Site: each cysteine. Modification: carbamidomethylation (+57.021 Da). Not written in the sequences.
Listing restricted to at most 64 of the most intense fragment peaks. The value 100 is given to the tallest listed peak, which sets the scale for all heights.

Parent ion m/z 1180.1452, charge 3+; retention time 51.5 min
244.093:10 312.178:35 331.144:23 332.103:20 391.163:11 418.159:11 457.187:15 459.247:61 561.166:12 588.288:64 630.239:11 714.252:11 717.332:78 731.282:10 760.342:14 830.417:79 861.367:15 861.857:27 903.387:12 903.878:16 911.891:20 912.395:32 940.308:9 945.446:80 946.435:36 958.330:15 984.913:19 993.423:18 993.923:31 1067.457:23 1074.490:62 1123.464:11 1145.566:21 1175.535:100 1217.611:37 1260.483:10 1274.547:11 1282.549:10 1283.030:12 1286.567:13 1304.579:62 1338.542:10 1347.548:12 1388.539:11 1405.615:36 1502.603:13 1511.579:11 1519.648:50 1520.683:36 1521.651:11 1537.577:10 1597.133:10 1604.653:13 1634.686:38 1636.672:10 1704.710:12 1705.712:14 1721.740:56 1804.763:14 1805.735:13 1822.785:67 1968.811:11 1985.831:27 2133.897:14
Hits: {"GLCGNNDDESTNEFYTSDNTETEDIEEFHR": "very strong"}
Calculated monoisotopic mass: 3537.4023 Da
Share of listed intensity explained: 77%
Backbone bonds with an ion: 18 of 29
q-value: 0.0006
Specificity: one end was not made by the enzyme
Residues the ladder does not order: G1-C3, G4-D7, D8-E9, S10-F14, H29-R30
Marked peaks:
1175.535: y9+
945.446: y7+
830.417: y6+
717.332: y5+
1822.785: y15+
588.288: y4+
1074.490: y8+
1304.579: y10+
459.247: y3+
1721.740: y14+
1519.648: y12+
1634.686: y13+
1405.615: y11+
312.178: y2+
912.395: y15++ isotope
993.923: y16++ isotope
1985.831: y16+
331.144: b3+
911.891: y15++
332.103: internal CGN
984.913: y16-NH3++
993.423: y16++
861.367: y14++
958.330: b9-NH3+
760.342: y12++
1705.712: y14-NH3+ isotope
1804.763: y15-H2O+
1805.735: y15-NH3+
1604.653: y27++
1286.567: y10-H2O+
903.387: y15-NH3++
1704.710: y14-NH3+
1968.811: y16-NH3+
714.252: b7-NH3+
391.163: internal NEF
418.159: internal TSDN
244.093: internal NE
731.282: b7+
1338.542: y22-NH3++
1282.549: y21++

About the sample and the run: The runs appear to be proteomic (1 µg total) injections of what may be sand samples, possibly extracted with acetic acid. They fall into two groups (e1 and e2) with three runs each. The digesting enzyme was trypsin. Fragmentation was done with HCD.